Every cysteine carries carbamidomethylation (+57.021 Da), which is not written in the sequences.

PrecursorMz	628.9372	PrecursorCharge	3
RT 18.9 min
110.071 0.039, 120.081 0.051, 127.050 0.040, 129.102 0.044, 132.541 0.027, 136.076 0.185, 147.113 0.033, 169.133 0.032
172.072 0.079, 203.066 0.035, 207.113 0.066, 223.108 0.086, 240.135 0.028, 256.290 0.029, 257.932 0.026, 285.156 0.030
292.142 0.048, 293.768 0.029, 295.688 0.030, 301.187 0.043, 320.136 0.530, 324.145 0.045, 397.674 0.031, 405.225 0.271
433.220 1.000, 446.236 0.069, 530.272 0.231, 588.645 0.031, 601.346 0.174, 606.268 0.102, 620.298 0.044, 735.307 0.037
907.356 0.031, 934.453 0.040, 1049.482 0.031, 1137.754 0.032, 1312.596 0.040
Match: GNIQLSYSDGDECGGGQK
How sure: fairly high
Formula: C75H117N23O32S
Intensity explained: 16%
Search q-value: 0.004
Order not fixed by the main ion series: G1-N2, Q4-D9, G10-D11, G14-Q17
Marked peaks:
immonium Y 136.076
y6 606.268
b2 172.072
y5 446.236
y1-H2O 129.102
y7 735.307
y1 147.113
y9 907.356
b3 285.156

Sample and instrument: Digestion: trypsin. Instrument used: Q Exactive.